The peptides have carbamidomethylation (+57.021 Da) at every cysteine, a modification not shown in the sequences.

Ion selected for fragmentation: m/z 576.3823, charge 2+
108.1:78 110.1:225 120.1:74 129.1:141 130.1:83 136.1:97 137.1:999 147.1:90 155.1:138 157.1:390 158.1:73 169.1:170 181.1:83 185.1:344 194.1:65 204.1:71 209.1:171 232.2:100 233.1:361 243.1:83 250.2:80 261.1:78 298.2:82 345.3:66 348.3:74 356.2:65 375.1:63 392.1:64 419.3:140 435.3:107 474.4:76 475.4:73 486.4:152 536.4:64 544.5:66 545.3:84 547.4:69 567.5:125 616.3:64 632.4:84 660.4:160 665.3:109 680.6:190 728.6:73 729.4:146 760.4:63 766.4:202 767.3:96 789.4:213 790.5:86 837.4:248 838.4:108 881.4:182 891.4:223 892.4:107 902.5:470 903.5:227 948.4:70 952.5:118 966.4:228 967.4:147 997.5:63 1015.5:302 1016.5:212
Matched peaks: 155.1 y1 | 348.3 y3 | 419.3 y4 | 547.4 y5 | 660.4 y6 | 789.4 y7 | 902.5 y8 | 1015.5 y9 | 250.2 b2 | 137.1 y1-H2O | 232.2 b2-H2O | 233.1 b2-NH3 | 345.3 b3-H2O | 567.5 precursor-H2O++ | 790.5 y7 M+1 | 903.5 y8 M+1 | 1016.5 y9 M+1
Peptide: K[+8.0142]LIELQAGK[+8.0142]K[+8.0142], 99%
Modified residues: a heavy SILAC label on K1, a heavy SILAC label on K9 and a heavy SILAC label on K10
Error: +0.0 ppm
Intensity explained: 40%
Protein: Glucosidase 2 subunit beta (PRKCSH, P14314)
Protein positions: 158-167

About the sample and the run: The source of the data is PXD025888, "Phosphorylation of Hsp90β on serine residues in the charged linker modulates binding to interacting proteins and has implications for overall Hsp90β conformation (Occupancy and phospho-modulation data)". organism=Homo sapiens. Recorded on Orbitrap Fusion. Low-resolution MS/MS; allow 0.5 m/z on fragment masses.